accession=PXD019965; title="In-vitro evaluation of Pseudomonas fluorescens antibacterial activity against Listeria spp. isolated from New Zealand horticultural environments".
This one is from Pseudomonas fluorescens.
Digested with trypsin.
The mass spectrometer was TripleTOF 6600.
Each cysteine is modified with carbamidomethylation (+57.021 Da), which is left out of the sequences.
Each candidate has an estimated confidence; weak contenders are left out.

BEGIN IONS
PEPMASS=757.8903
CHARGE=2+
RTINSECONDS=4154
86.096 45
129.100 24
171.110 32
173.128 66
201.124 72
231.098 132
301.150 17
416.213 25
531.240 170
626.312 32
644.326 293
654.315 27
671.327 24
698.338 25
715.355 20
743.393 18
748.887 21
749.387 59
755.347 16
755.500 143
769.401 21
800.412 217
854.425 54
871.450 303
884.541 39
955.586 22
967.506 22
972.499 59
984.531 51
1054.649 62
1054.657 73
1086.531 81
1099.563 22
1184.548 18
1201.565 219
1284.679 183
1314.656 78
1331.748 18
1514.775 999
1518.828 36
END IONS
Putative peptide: SLLDNTAGVIDGKPD - 95%; or SLIDNTAGVIDGKPD - 5%
Calculated mass: 1513.7624 Da; Precursor error: +2.4 ppm; Share of listed intensity explained: 84%; Neutral mass: 1513.766 Da
Peak assignments, taking the likeliest candidate: y2 at 231.098; y4 at 416.213; y5 at 531.240; y7 at 743.393; y8 at 800.412; y10 at 972.499; y11 at 1086.531; y12 at 1201.565; y13 at 1314.656; b2 at 201.124; b6 at 644.326; b7 at 715.355; b9 at 871.450; b10 at 984.531; b11 at 1099.563; b13 at 1284.679; y12-17 at 1184.548; b6-18 at 626.312; b7-17 at 698.338; b9-17 at 854.425; b10-17 at 967.506; a2 at 173.128; p-18^2 at 748.887; p at 1514.775; internal DGK at 301.150; immonium L/I at 86.096